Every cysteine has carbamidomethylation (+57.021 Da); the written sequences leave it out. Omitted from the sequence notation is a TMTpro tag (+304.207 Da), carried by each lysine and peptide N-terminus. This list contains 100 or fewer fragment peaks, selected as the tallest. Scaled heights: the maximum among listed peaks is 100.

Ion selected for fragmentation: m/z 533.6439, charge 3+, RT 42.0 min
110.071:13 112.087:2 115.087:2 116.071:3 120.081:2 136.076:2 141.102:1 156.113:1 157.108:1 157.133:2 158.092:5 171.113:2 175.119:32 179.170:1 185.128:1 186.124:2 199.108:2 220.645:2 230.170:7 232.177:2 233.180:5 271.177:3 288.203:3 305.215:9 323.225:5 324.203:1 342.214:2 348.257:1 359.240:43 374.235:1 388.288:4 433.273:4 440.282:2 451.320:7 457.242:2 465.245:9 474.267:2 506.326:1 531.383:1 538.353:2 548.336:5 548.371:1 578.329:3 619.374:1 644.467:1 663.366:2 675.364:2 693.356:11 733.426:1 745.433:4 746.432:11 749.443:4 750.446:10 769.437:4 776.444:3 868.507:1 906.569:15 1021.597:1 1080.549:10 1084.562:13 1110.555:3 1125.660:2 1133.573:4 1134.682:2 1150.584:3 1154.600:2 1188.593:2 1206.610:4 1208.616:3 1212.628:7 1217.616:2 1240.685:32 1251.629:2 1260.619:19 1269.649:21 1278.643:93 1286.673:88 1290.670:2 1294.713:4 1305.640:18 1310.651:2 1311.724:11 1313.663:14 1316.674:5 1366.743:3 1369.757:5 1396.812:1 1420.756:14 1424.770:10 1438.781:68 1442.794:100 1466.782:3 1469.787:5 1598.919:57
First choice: CLDKDALR [0.99]
PTMs: only the fixed ones
Precursor mass error: -0.5 ppm
Explained intensity: 28%
Source protein: Membrane-associated progesterone receptor component 2 (Pgrmc2, Q5XIU9)
Protein's organism: Rattus norvegicus
Neutral mass: 1597.910 Da
Peptide ends: one end was not made by the enzyme
Matched peaks:
| m/z | ion |
|---|---|
| 175.119 | y1+ |
| 288.203 | y2+ |
| 359.240 | y3+ |
| 474.267 | y4+ |
| 906.569 | y5+ |
| 1021.597 | y6+ |
| 1134.682 | y7+ |
| 465.245 | b1+ |
| 578.329 | b2+ |
| 693.356 | b3+ |
| 1125.660 | b4+ |
| 1240.685 | b5+ |
| 1311.724 | b6+ |
| 157.108 | y1-H2O+ |
| 158.092 | y1-NH3+ |
| 271.177 | y2-NH3+ |
| 342.214 | y3-NH3+ |
| 457.242 | y4-NH3+ |
| 1598.919 | precursor+ |
| 619.374 | int. KDA |
| 663.366 | int. DKD |
| 776.444 | int. LDKD |
| 112.087 | imm R-NH3 |
| 305.215 | tag ion |

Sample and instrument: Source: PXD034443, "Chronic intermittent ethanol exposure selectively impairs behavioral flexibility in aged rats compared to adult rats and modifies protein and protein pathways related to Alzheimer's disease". The sample originates from Rattus norvegicus. The sample: material: hippocampus; time: aged (70 weeks old at start); tmt mix: ethanol gavage and water gavage rats; fraction: 6. The digest was prepared with trypsin. MS used: Q Exactive HF.